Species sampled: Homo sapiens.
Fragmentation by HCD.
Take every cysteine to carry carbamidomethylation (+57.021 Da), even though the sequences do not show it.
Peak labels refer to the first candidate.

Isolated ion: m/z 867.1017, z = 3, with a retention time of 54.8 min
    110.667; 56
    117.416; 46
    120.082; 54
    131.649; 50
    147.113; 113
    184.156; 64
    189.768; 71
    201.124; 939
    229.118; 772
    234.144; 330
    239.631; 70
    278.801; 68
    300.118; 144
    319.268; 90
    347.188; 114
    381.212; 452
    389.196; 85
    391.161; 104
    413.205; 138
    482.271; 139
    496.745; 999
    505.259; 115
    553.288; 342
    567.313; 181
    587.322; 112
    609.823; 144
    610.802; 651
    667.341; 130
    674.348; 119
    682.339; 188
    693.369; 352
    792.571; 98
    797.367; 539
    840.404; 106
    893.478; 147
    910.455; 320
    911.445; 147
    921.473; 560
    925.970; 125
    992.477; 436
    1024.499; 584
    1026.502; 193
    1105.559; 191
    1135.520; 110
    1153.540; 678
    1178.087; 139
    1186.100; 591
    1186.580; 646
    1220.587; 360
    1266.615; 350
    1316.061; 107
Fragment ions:
147.113  y1 +K
234.144  y2 +S
381.212  y3 +F
567.313  y5 +SV
682.339  y6 +D
797.367  y7 +D
910.455  y8 +L
1024.499  y9 +N
1153.540  y10 +E
1266.615  y11 +L
1186.100  y21 2+
229.118  b2 +VE
921.473  b8
1105.559  b10 +PS
553.288  b10 2+
1220.587  b11 +D
610.802  b11 2+
667.341  b12 2+ +L
1135.520  y10-H2O
347.188  b6-NH3 2+
201.124  a2
893.478  a8
300.118  internal PSD
413.205  internal PSDL
482.271  internal PLRD
693.369  internal PLRDPN
120.082  immonium F
Candidate peptides:
1) VEPLRDPNPSDLLENLDDSVFSK - 0.99
Mods: none | Elemental formula: C113H179N29O41 | Share of listed intensity explained: 69% | Bonds covered: 14 of 22 | From protein: Male-specific lethal 1 homolog (MSL1, Q68DK7) | Location: 483-505 | Measured neutral mass: 2598.283 Da